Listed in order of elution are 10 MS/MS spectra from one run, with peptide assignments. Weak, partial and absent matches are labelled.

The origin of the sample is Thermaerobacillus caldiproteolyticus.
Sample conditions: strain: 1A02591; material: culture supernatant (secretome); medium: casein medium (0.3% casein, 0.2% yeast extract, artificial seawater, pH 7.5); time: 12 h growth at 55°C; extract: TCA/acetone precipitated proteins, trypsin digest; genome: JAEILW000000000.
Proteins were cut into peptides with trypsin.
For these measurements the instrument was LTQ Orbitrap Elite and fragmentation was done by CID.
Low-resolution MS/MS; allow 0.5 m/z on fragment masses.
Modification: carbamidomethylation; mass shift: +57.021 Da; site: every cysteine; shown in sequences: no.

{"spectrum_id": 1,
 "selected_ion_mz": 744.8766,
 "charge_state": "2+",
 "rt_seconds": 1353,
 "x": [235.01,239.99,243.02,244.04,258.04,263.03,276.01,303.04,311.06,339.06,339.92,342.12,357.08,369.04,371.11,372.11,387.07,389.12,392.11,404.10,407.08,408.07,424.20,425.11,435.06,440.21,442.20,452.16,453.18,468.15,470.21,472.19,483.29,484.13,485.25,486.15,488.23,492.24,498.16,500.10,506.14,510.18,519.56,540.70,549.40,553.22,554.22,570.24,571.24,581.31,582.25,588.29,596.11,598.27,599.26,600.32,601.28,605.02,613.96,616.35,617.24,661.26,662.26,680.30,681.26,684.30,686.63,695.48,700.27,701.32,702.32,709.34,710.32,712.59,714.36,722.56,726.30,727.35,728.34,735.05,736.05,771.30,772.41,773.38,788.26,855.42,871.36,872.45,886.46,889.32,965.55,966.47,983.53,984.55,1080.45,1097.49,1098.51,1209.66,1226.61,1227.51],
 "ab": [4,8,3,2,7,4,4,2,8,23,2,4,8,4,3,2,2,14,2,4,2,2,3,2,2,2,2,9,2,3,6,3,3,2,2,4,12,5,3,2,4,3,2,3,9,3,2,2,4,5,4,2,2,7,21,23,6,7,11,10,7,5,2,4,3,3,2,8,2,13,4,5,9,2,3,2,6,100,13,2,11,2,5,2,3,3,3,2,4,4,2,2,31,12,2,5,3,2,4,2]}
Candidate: VYENPNATPAERK (confident, 99%)
Protein: M3 family oligoendopeptidase (HNR31_001020, A0A7V9Z563) | Location: 434-446 | Measured neutral mass: 1487.739 Da | Peptide ends: one end was not made by the enzyme
Peak labels: 263.03 [b2] | 303.04 [y2] | 392.11 [b3] | 485.25 [y4-H2O] | 488.23 [b4-H2O] | 506.14 [b4] | 549.40 [y10++] | 600.32 [y5] | 601.28 [y5 iso1] | 613.96 [y11++] | 684.30 [y6-NH3] | 695.48 [y12++] | 700.27 [b6-NH3] | 701.32 [y6] | 702.32 [y6 iso1] | 736.05 [precursor-H2O++] | 772.41 [y7] | 773.38 [y7 iso1] | 788.26 [b7] | 871.36 [b8-H2O] | 886.46 [y8] | 889.32 [b8] | 965.55 [y9-H2O] | 983.53 [y9] | 984.55 [y9 iso1] | 1097.49 [y10] | 1098.51 [y10 iso1] | 1226.61 [y11] | 1227.51 [y11 iso1]

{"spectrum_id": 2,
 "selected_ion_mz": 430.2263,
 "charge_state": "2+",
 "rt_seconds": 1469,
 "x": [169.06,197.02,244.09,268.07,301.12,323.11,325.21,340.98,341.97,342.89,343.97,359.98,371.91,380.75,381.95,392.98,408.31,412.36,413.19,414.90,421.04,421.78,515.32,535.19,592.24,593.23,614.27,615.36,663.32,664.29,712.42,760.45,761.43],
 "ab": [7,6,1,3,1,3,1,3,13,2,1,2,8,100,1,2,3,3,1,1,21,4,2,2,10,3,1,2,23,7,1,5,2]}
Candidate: VPAGTGMAR (confident, 99%)
Protein: DNA-directed RNA polymerase subunit beta' (rpoC, A0A7V9Z9X7) | Location: 1171-1179 | Measured neutral mass: 858.438 Da | Peptide ends: one end was not made by the enzyme
Peak labels: 169.06 [a2] | 197.02 [b2] | 268.07 [b3] | 323.11 [y7-H2O++] | 380.75 [y8++] | 408.31 [b5-H2O] | 421.04 [precursor-H2O++] | 535.19 [y5] | 592.24 [y6] | 593.23 [y6 iso1] | 614.27 [b7] | 663.32 [y7] | 664.29 [y7 iso1] | 760.45 [y8] | 761.43 [y8 iso1]

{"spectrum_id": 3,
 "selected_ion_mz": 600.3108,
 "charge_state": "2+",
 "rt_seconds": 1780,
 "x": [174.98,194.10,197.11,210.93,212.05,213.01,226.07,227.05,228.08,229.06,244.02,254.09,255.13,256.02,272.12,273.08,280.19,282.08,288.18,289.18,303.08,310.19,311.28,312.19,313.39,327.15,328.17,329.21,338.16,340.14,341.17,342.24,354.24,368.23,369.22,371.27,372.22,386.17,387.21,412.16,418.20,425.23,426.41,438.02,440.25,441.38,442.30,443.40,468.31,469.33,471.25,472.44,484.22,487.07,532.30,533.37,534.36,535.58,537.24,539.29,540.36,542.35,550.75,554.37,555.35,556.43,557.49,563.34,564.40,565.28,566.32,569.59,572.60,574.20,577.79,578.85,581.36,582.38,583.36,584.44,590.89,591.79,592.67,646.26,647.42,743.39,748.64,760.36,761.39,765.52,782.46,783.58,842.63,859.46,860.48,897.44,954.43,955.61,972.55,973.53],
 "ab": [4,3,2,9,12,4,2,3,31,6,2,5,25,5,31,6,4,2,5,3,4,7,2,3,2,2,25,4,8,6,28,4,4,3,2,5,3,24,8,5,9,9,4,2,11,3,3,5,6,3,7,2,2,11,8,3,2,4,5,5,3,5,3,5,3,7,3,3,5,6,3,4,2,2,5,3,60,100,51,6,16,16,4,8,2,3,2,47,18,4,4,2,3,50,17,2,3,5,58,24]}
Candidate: VQIVNNNN[Deamidated]GAR (confident, 98%)
Protein: Aspartate 1-decarboxylase (panD, A0A7W0BYJ9) | Location: 44-54 | Measured neutral mass: 1198.607 Da
Peak labels: 228.08 [b2] | 341.17 [b3] | 418.20 [y4] | 440.25 [b4] | 441.38 [b4 iso1] | 487.07 [y9++] | 532.30 [y5] | 533.37 [y5 iso1] | 554.37 [b5] | 646.26 [y6] | 647.42 [y6 iso1] | 760.36 [y7] | 761.39 [y7 iso1] | 782.46 [b7] | 783.58 [b7 iso1] | 859.46 [y8] | 860.48 [y8 iso1] | 897.44 [b8] | 954.43 [b9] | 972.55 [y9] | 973.53 [y9 iso1]

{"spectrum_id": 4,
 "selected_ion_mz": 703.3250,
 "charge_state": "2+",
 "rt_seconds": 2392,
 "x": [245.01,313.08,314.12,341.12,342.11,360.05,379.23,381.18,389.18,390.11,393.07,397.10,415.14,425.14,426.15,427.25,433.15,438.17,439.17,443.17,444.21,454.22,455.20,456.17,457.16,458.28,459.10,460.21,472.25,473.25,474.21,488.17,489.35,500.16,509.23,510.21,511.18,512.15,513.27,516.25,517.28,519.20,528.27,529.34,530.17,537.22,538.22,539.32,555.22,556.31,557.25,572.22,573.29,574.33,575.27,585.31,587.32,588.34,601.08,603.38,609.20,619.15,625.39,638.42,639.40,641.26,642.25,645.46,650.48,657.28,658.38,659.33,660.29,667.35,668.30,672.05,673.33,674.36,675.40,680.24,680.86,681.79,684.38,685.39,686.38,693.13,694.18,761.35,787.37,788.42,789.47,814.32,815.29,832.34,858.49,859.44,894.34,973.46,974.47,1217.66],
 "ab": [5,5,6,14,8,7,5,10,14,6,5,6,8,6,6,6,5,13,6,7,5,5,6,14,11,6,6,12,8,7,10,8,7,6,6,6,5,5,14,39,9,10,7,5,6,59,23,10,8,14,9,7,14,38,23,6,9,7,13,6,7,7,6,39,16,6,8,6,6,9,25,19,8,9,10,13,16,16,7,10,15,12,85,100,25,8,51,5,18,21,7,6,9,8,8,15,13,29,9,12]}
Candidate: STDENAN[Deamidated]VNALEK (possible, 45%) or STDEN[Deamidated]ANVNALEK (possible, 40%)
Same sequence; the site is what is uncertain.
Protein: Putative glutamine transport system substrate-binding protein (HNR31_003498, A0A7V9Z9S1) | Location: 27-39 | Measured neutral mass: 1404.635 Da
Peak labels for the first candidate: 389.18 [y3] | 415.14 [b4-H2O] | 433.15 [b4] | 443.17 [y4-NH3] | 460.21 [y4] | 519.20 [a5] | 530.17 [b5-NH3] | 556.31 [y5-H2O] | 574.33 [y5] | 673.33 [y6] | 694.18 [precursor-H2O++] | 788.42 [y7] | 789.47 [y7 iso1] | 814.32 [b8-H2O] | 815.29 [b8-NH3] | 832.34 [b8] | 859.44 [y8] | 973.46 [y9] | 974.47 [y9 iso1] | 1217.66 [y11]

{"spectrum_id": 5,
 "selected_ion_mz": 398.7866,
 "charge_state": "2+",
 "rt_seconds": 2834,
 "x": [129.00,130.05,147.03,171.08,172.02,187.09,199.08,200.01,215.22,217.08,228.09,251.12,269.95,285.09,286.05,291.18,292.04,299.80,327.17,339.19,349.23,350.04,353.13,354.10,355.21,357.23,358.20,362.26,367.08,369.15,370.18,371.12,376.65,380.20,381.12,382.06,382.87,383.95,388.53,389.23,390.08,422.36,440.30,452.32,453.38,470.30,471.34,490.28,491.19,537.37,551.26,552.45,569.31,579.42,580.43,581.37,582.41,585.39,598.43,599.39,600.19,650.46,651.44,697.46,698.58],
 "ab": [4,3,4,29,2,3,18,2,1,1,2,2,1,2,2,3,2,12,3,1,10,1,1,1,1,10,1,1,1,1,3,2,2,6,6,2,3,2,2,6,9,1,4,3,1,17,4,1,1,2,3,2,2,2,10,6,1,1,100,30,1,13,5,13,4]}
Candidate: VVKLPIK (confident, 99%)
Protein: Penicillin-binding protein 1A (HNR31_001846, A0A7V9Z6S8) | Location: 655-661 | Measured neutral mass: 795.559 Da | Peptide ends: one end was not made by the enzyme
Peak labels: 129.00 [y1-H2O] | 147.03 [y1] | 171.08 [a2] | 199.08 [b2] | 299.80 [y5++] | 327.17 [b3] | 349.23 [y6++] | 357.23 [y3] | 358.20 [y3 iso1] | 390.08 [precursor-H2O++] | 440.30 [b4] | 452.32 [y4-H2O] | 453.38 [y4-H2O iso1] | 470.30 [y4] | 471.34 [y4 iso1] | 580.43 [y5-H2O] | 598.43 [y5] | 599.39 [y5 iso1] | 650.46 [b6] | 651.44 [b6 iso1] | 697.46 [y6] | 698.58 [y6 iso1]

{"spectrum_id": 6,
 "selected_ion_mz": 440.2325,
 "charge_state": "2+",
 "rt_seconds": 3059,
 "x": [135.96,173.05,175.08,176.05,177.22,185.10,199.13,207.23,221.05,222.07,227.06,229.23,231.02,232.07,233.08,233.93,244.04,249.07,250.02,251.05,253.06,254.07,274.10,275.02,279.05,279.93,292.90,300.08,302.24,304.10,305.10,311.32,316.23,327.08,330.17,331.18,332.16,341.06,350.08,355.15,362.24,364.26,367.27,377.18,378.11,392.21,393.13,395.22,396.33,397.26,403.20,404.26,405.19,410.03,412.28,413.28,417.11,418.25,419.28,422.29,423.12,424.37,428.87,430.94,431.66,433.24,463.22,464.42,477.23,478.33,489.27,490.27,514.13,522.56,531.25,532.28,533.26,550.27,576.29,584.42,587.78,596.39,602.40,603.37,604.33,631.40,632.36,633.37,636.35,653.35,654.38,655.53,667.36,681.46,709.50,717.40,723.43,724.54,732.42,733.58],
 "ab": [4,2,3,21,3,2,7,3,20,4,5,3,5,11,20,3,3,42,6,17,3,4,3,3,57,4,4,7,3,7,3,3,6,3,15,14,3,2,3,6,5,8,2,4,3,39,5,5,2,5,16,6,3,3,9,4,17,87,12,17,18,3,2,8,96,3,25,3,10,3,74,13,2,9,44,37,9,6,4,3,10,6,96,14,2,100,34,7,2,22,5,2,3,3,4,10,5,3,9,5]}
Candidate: FTVEVER (confident, 99%)
Protein: Elongation factor G (fusA, A0A7V9ZAA2) | Location: 88-94 | Measured neutral mass: 878.450 Da | Peptide ends: one end was not made by the enzyme
Peak labels: 175.08 [y1] | 221.05 [a2] | 231.02 [b2-H2O] | 249.07 [b2] | 304.10 [y2] | 330.17 [b3-H2O] | 403.20 [y3] | 404.26 [y3 iso1] | 477.23 [b4] | 478.33 [b4 iso1] | 532.28 [y4] | 533.26 [y4 iso1] | 576.29 [b5] | 631.40 [y5] | 632.36 [y5 iso1] | 732.42 [y6] | 733.58 [y6 iso1]

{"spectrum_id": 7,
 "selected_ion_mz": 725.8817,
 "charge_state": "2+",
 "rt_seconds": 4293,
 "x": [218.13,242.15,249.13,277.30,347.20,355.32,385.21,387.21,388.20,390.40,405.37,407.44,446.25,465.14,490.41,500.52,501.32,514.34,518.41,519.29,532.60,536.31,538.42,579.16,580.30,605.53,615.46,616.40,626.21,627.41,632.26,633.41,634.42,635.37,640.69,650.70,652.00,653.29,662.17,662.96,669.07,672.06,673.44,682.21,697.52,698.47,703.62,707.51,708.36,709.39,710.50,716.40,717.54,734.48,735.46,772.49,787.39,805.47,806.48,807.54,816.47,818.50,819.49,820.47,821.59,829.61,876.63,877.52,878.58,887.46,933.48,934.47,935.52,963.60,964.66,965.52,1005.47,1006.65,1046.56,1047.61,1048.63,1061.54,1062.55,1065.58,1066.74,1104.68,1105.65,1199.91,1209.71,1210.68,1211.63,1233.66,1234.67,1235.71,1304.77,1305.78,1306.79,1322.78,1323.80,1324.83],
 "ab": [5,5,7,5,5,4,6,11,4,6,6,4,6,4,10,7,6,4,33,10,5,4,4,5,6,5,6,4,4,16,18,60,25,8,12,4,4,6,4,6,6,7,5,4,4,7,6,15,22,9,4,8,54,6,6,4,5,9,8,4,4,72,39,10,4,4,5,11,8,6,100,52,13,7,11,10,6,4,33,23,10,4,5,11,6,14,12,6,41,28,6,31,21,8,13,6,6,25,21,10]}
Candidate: KLYIN[Deamidated]GEWVEAK (confident, 99%)
Protein: Acyl-CoA reductase-like NAD-dependent aldehyde dehydrogenase (HNR31_002933, A0A7V9Z8R0) | Location: 24-35 | Measured neutral mass: 1449.749 Da
Peak labels: 218.13 [y2] | 347.20 [y3] | 387.21 [b3-H2O] | 405.37 [b3] | 446.25 [y4] | 490.41 [a4] | 500.52 [b4-H2O] | 518.41 [b4] | 519.29 [b4 iso1] | 632.26 [y5] | 633.41 [b5] | 634.42 [b5 iso1] | 673.44 [b6-NH3] | 818.50 [y7] | 933.48 [y8] | 934.47 [y8 iso1] | 1005.47 [b8] | 1006.65 [b8 iso1] | 1046.56 [y9] | 1047.61 [y9 iso1] | 1104.68 [b9] | 1105.65 [b9 iso1] | 1209.71 [y10] | 1210.68 [y10 iso1] | 1233.66 [b10] | 1234.67 [b10 iso1] | 1304.77 [b11] | 1322.78 [y11] | 1323.80 [y11 iso1]

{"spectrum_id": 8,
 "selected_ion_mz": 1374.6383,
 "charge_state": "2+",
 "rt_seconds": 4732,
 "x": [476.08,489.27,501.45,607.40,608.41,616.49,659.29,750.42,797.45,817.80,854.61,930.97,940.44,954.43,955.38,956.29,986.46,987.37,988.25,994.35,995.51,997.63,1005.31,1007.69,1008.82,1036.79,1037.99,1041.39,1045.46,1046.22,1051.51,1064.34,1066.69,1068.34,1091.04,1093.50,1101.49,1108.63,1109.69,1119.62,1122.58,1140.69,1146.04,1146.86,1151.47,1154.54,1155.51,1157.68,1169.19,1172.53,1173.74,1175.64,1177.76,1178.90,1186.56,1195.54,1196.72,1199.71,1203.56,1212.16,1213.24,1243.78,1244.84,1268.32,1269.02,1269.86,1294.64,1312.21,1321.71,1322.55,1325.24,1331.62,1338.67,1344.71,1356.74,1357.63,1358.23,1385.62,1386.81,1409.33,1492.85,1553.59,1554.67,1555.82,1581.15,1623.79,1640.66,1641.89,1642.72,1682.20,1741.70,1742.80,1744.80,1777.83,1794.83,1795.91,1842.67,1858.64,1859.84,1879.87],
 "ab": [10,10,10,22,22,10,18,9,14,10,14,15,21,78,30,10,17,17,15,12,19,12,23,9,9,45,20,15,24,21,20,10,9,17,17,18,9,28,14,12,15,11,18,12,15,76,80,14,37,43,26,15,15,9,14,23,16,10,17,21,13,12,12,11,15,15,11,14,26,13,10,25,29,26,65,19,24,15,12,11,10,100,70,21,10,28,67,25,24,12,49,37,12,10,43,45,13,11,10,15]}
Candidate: VIIDFAPNHTSPASETNPSYMEN[Deamidated]GR (probable, 90%)
Measured neutral mass: 2747.262 Da
Peak labels: 476.08 [y4] | 659.29 [b6] | 954.43 [y8] | 955.38 [y8 iso1] | 1045.46 [y19++] | 1068.34 [y9] | 1108.63 [b10] | 1109.69 [b10 iso1] | 1151.47 [y10-H2O] | 1154.54 [y21++] | 1195.54 [b11] | 1196.72 [b11 iso1] | 1212.16 [y22++] | 1325.24 [y24++] | 1385.62 [y12] | 1386.81 [y12 iso1] | 1553.59 [y14] | 1554.67 [y14 iso1] | 1640.66 [y15] | 1741.70 [y16] | 1742.80 [y16 iso1] | 1777.83 [b17-NH3] | 1794.83 [b17] | 1795.91 [b17 iso1]

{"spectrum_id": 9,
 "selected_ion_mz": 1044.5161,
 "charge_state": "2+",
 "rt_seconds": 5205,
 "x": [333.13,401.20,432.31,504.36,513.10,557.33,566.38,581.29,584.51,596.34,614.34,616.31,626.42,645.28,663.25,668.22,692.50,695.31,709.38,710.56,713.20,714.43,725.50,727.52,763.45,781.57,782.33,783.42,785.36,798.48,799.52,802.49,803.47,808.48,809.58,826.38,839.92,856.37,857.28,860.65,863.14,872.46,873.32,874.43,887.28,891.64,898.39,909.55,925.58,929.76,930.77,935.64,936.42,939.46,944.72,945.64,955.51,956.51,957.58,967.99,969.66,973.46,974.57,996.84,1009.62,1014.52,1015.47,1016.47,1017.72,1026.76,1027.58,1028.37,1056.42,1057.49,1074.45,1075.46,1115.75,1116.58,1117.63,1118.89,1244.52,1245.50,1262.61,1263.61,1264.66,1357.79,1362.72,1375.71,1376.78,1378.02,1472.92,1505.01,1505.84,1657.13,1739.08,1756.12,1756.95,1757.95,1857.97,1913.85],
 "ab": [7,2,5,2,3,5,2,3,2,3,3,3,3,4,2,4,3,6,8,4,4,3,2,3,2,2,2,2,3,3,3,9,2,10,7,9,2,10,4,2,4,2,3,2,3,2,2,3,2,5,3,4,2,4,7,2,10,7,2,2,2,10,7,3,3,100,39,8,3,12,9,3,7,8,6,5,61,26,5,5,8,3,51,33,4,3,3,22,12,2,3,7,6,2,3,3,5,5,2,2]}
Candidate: VTYGYEIFTPN[Deamidated]GELAVTGR (probable, 95%)
Protein: Acyl-CoA thioester hydrolase (HNR31_002263, A0A7V9Z7P3) | Location: 89-107 | Measured neutral mass: 2087.018 Da
Peak labels: 333.13 [y3] | 432.31 [y4] | 566.38 [b5-H2O] | 616.31 [y6] | 695.31 [b6-H2O] | 785.36 [y8-NH3] | 798.48 [a7] | 802.49 [y8] | 803.47 [y8 iso1] | 808.48 [b7-H2O] | 809.58 [b7-H2O iso1] | 826.38 [b7] | 955.51 [b8-H2O] | 956.51 [b8-H2O iso1] | 973.46 [b8] | 974.57 [b8 iso1] | 1014.52 [y10] | 1015.47 [y10 iso1] | 1056.42 [b9-H2O] | 1057.49 [b9-NH3] | 1074.45 [b9] | 1075.46 [b9 iso1] | 1115.75 [y11] | 1116.58 [y11 iso1] | 1262.61 [y12] | 1263.61 [y12 iso1] | 1357.79 [y13-H2O] | 1375.71 [y13] | 1376.78 [y13 iso1] | 1913.85 [b18]

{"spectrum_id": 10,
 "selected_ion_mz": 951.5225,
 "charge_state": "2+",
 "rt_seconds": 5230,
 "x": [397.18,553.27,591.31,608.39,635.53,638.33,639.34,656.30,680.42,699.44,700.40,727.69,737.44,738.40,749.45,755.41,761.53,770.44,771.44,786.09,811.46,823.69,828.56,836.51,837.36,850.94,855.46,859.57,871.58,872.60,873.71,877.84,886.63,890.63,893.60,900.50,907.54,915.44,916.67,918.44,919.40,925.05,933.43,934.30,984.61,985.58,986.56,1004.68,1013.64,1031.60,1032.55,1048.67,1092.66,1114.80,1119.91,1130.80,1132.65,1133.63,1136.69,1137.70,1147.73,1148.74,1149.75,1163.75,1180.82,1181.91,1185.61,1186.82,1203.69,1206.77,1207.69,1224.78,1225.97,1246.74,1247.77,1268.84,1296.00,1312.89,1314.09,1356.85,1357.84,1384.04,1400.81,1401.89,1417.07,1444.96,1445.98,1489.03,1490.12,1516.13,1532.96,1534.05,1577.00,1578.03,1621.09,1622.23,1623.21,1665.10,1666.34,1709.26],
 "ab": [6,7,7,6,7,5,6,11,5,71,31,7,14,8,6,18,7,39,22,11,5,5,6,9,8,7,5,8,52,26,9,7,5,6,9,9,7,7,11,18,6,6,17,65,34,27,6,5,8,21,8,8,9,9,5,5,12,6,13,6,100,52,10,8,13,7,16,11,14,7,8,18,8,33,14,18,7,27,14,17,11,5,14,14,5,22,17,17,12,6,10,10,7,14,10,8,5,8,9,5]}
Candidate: ALEGN[Deamidated]GLVYLTAPNLLSR (probable, 95%)
Protein: Major intracellular serine protease (HNR31_003402, A0A7V9Z9R1) | Location: 297-314 | Measured neutral mass: 1901.030 Da
Peak labels: 638.33 [b7-H2O] | 639.34 [b7-NH3] | 656.30 [b7] | 680.42 [y12++] | 699.44 [y6] | 700.40 [y6 iso1] | 737.44 [b8-H2O] | 755.41 [b8] | 770.44 [y7] | 771.44 [y7 iso1] | 786.09 [y15-H2O++] | 859.57 [y16++] | 871.58 [y8] | 872.60 [y8 iso1] | 900.50 [b9-H2O] | 918.44 [b9] | 919.40 [b9 iso1] | 984.61 [y9] | 985.58 [y9 iso1] | 1013.64 [b10-H2O] | 1031.60 [b10] | 1032.55 [b10 iso1] | 1132.65 [b11] | 1133.63 [b11 iso1] | 1147.73 [y10] | 1148.74 [y10 iso1] | 1185.61 [b12-H2O] | 1203.69 [b12] | 1246.74 [y11] | 1247.77 [y11 iso1]